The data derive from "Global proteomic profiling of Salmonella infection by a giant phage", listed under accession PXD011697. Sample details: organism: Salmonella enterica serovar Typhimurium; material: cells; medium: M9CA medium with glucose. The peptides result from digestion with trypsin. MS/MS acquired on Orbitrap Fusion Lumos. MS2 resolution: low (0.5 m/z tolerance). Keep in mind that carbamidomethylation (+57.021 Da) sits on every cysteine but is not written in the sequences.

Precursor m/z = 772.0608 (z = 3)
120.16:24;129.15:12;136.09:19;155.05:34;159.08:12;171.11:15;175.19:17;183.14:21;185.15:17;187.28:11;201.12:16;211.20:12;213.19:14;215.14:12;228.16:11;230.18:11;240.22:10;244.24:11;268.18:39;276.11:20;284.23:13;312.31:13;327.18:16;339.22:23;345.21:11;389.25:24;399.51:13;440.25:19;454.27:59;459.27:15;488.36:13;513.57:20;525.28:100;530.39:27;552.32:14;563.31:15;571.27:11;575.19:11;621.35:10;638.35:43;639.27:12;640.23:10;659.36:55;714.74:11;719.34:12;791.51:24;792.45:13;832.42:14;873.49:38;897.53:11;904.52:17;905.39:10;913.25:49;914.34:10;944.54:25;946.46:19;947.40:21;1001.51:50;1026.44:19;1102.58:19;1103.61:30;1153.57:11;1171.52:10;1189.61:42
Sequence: [Delta:H(2)C(2)]-AGLADAICDLVSTGATLEANGLR - 90%
Matched intensity: 51%; Bonds covered: 17 of 22; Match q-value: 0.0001; Precursor neutral mass: 2313.161 Da; Stretches of unproven order: A1-G2, C8-L10, T16-L17, G21-L22
Peaks accounted for:
  155.05 b2+
  175.19 y1+
  230.18 y4++
  240.22 a3+
  268.18 b3+
  327.18 y3-H2O+
  339.22 b4+
  345.21 y3+
  454.27 b5+
  459.27 y4+
  525.28 b6+
  530.39 y5+
  563.31 b11++
  638.35 b7+
  639.27 b7+ iso1
  659.36 y6+
  873.49 y8+
  944.54 y9+
  1001.51 y10+
  1026.44 b10+
  1102.58 y11+
  1189.61 y12+